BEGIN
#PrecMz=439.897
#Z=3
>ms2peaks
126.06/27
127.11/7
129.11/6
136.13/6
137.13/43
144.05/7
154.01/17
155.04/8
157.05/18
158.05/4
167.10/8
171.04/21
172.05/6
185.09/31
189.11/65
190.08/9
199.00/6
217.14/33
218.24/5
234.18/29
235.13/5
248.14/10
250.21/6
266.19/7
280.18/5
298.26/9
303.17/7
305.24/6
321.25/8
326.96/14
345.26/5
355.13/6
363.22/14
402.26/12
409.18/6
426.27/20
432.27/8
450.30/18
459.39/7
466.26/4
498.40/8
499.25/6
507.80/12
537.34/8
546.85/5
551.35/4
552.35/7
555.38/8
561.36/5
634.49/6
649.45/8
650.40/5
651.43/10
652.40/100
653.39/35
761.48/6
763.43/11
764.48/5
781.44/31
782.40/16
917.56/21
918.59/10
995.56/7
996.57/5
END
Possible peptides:
* SESPK[Label:13C(6)15N(2)]EPEQLR[Label:13C(6)15N(4)], high, 99%
Modifications: a heavy SILAC label on K5 and a heavy SILAC label on R11
Formula: C42[13C]12H90N10[15N]6O21
Calculated monoisotopic mass: 1316.6691 Da
Matched intensity: 53%
Neutral mass: 1316.669 Da
Assignments: 185.09 (y1+) | 298.26 (y2+) | 426.27 (y3+) | 555.38 (y4+) | 652.40 (y5+) | 326.96 (y5++) | 781.44 (y6+) | 917.56 (y7+) | 459.39 (y7++) | 507.80 (y8++) | 551.35 (y9++) | 217.14 (b2+) | 537.34 (b5+) | 763.43 (b7+) | 167.10 (y1-H2O+) | 450.30 (y7-H2O++) | 189.11 (a2+) | 653.39 (y5+ iso1) | 764.48 (b7+ iso1) | 782.40 (y6+ iso1) | 918.59 (y7+ iso1)

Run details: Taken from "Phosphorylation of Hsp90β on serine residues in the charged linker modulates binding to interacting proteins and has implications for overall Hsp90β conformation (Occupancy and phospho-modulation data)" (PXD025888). Biological source: Homo sapiens. Spectra from Orbitrap Fusion. Low-resolution MS/MS; allow 0.5 m/z on fragment masses.